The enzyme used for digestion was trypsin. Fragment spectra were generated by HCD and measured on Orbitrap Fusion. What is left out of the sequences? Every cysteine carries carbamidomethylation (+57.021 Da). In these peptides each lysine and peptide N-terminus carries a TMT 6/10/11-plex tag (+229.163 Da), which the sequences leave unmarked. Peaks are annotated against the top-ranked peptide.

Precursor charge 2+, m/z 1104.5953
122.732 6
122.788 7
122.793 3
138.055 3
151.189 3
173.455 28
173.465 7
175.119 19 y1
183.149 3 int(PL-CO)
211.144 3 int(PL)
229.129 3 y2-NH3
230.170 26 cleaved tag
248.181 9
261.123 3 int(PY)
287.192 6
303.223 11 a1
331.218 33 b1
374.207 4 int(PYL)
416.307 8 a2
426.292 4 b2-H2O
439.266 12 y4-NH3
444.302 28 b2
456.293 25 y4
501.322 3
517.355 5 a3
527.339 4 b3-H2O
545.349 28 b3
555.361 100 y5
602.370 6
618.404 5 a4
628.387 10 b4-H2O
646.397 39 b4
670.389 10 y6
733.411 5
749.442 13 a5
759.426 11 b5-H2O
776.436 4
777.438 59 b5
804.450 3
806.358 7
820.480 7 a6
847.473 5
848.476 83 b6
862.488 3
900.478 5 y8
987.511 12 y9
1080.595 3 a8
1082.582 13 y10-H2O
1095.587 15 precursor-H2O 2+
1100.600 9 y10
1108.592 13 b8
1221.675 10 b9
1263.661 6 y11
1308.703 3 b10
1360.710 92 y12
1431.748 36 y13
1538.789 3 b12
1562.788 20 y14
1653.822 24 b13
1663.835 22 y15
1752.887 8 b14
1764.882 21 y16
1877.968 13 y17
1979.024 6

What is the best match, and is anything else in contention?
TLTTMAPYLSTEDVPLAR, probability 99%

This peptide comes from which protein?
Importin-4 (IPO4, Q8TEX9), residues 183 to 200.

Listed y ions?
y1, y4, y5, y6, y8, y9, y10, y11, y12, y13, y14, y15, y16 and y17.